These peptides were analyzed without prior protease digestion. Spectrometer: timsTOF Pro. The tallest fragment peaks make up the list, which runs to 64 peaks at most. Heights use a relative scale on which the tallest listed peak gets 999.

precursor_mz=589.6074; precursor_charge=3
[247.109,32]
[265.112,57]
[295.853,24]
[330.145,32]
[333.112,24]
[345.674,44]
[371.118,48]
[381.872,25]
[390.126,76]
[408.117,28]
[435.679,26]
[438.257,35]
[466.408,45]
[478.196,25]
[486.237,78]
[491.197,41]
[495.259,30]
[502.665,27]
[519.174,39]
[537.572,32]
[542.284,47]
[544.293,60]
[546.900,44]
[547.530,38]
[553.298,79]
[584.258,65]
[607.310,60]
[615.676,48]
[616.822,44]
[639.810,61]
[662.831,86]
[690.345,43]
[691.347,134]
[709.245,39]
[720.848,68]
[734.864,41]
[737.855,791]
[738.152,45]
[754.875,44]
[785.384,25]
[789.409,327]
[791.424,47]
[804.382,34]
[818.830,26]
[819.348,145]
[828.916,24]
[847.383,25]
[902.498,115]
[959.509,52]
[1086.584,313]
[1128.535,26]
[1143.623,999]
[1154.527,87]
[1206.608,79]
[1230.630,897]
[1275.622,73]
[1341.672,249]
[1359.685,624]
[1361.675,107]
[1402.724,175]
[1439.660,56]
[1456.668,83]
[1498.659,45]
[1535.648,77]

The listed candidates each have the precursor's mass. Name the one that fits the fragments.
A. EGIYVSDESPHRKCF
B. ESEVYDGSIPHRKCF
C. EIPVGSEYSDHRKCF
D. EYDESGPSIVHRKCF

Answer D: EYDESGPSIVHRKCF. Matched b and y ions stand at 3 for A, 3 for B, 3 for C and 10 for D.

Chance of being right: 0.99
Assigned peaks: 265.112 [a2], 345.674 [y5++], 390.126 [b3-H2O], 495.259 [y8++], 519.174 [b4-H2O], 553.298 [y4], 607.310 [y11-NH3++], 690.345 [y5], 737.855 [y13++], 789.409 [y6], 902.498 [y7], 1086.584 [y9], 1143.623 [y10], 1230.630 [y11], 1341.672 [y12-H2O], 1359.685 [y12], 1456.668 [y13-H2O]